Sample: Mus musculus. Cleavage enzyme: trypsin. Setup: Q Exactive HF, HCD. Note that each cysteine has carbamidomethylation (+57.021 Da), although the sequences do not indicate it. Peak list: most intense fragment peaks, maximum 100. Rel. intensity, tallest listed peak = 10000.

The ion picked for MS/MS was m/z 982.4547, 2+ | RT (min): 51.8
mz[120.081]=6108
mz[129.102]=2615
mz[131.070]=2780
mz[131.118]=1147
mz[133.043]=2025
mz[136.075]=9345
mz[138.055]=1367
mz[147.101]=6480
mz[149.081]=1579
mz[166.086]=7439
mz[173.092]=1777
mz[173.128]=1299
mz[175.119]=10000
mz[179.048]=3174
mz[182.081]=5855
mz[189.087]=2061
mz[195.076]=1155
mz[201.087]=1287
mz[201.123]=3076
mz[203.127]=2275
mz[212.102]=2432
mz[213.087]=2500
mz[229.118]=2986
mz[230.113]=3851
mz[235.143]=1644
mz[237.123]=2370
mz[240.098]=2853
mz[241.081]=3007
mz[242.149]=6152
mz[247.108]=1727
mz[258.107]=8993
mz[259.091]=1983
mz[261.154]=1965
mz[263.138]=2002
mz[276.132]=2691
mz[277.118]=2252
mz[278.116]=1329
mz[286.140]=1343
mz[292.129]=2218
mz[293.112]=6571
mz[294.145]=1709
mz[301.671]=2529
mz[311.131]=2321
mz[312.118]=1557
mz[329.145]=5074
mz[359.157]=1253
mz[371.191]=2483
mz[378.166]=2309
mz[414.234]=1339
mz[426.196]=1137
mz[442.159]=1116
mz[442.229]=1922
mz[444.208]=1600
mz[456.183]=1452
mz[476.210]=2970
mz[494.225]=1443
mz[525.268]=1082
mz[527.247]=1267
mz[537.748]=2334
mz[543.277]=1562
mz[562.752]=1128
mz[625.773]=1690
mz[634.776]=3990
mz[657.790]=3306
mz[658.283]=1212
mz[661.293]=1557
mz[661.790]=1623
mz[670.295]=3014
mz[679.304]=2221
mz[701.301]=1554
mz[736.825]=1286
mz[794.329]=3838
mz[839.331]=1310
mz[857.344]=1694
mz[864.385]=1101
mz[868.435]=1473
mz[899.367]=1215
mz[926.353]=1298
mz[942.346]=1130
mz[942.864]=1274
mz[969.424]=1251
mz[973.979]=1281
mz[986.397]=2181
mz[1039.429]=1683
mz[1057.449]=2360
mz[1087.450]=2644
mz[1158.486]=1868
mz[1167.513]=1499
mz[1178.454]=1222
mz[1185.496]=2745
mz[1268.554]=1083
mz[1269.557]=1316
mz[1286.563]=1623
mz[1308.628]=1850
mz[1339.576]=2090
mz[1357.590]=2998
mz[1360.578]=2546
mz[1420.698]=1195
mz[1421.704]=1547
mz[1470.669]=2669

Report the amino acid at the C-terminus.
Residue: phenylalanine (F).

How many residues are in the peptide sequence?
It has 17 residues.

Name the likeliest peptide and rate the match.
ESPYDHQSLQTALQEAF, 99%

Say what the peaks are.
120.081 -> imm F; 136.075 -> imm Y; 166.086 -> y1; 189.087 -> a2; 237.123 -> y2; 286.140 -> a3; 329.145 -> internal QEA; 371.191 -> internal LQE; 414.234 -> internal LQTA; 442.229 -> internal ALQE; 476.210 -> y4-H2O; 494.225 -> y4; 634.776 -> b11-H2O^2+; 670.295 -> b12-H2O^2+; 679.304 -> b12^2+; 839.331 -> b7-H2O; 857.344 -> b7; 864.385 -> b15^2+; 926.353 -> b8-H2O; 1039.429 -> b9-H2O; 1057.449 -> b9; 1167.513 -> b10-H2O; 1185.496 -> b10; 1268.554 -> b11-H2O; 1269.557 -> b11-NH3; 1286.563 -> b11; 1339.576 -> b12-H2O; 1357.590 -> b12; 1470.669 -> b13

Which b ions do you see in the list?
b7, b9, b10, b11, b12, b13 and b15.

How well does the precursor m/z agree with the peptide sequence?
Using the theoretical m/z of 982.4552, one obtains an error of -0.6 ppm.